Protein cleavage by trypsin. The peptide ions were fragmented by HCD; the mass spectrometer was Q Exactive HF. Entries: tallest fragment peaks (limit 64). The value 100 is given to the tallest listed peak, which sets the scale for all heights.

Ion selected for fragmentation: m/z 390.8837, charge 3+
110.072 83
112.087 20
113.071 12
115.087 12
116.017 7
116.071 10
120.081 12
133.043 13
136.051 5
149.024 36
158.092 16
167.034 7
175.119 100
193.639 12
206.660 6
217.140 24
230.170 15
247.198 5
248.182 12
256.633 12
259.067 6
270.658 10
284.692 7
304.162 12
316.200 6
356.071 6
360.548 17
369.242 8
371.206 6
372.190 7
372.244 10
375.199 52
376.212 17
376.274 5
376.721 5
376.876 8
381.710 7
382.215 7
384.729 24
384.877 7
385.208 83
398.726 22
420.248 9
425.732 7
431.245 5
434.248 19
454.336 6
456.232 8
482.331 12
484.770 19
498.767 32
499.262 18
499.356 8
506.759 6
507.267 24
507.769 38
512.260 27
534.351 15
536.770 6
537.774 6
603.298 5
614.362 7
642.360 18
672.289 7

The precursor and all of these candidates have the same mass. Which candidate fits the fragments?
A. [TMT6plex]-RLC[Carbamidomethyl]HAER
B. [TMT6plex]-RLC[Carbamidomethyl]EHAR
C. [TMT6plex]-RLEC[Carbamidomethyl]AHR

A
Series b and y, matched ions: 11 for A, 7 for B and 5 for C.

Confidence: near certain
Explained peaks: 110.072 is imm(H) | 112.087 is imm(R-NH3) | 133.043 is imm(C(cam)) | 158.092 is y1-NH3 | 175.119 is y1 | 193.639 is b1++ | 230.170 is cleaved tag | 256.633 is y4++ | 304.162 is y2 | 375.199 is y3 | 384.877 is parent-H2O+++ | 385.208 is parent-NH3+++ | 398.726 is b4++ | 425.732 is b5-NH3++ | 434.248 is b5++ | 482.331 is b2-NH3 | 498.767 is b6++ | 499.356 is b2 | 512.260 is y4 | 642.360 is b3-NH3 | 672.289 is y5